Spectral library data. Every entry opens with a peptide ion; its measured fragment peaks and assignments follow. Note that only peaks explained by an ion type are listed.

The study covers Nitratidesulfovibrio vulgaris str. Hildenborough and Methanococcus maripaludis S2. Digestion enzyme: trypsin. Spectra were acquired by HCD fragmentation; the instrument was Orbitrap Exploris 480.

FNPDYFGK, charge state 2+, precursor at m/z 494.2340
120.081;999 imm. F, 129.103;147 y1-H2O
130.086;24 y1-NH3, 136.075;35 imm. Y
147.113;65 y1, 185.092;29 int(PD-CO)
186.124;23 y2-H2O, 204.135;136 y2
213.087;127 int(PD), 234.124;107 a2
245.092;217 b2-NH3, 262.119;230 b2
279.097;12 int(DY), 333.192;12 y3-H2O
351.203;186 y3, 363.677;304 y6 2+
376.151;242 int(PDY), 485.723;13 parent-NH3 2+
514.266;249 y4, 523.219;73 int(PDYF)
580.241;22 int(PDYFG), 629.293;182 y5
708.334;34 y6-H2O, 726.347;873 y6
840.387;49 y7
Est. probability: 99%